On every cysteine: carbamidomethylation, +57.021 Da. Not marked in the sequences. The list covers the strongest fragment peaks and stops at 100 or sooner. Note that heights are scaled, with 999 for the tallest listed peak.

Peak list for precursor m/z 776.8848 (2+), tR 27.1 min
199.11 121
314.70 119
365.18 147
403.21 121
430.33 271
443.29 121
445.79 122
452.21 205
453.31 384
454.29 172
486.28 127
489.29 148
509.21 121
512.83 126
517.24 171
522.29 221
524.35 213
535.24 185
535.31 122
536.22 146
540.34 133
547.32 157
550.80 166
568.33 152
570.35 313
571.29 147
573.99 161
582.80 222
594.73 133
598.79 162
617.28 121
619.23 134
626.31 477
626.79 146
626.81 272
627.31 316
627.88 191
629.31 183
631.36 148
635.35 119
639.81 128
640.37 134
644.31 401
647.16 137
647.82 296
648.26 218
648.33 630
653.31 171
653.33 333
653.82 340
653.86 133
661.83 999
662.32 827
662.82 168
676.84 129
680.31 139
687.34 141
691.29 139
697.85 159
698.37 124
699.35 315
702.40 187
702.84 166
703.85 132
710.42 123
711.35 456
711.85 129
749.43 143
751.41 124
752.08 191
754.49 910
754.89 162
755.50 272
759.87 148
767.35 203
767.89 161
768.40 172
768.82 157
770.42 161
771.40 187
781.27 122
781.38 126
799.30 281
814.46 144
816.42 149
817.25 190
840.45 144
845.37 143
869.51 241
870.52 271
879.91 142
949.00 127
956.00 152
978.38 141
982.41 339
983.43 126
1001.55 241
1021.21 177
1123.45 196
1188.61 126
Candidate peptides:
- SNYSTMDPVQKAVL (very strong)
PTMs: none
Precursor error: -3.4 ppm
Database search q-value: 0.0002
Protein match: Zinc finger protein 385A (ZNF385A, Q96PM9)
Protein's organism: Homo sapiens
Peak assignments: 365.18 b3; 430.33 y4; 452.21 b4; 535.24 b5-H2O; 540.34 y5-H2O; 626.31 b11 2+; 661.83 b12 2+; 711.35 b13 2+; 754.49 y7; 767.89 p-H2O 2+; 781.38 b7-H2O; 799.30 b7; 869.51 y8; 978.38 b9-NH3; 1123.45 b10; 1188.61 y11

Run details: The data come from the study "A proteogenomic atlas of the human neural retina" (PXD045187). The sample derives from Homo sapiens. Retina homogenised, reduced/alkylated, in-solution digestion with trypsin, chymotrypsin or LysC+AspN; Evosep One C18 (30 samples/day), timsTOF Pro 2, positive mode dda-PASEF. Experimental condition: material: neural retina; clinical group: healthy (no visual impairment). The proteins were cleaved with chymotrypsin. Data acquired on timsTOF Pro 2. Low-resolution MS/MS; allow 0.5 m/z on fragment masses.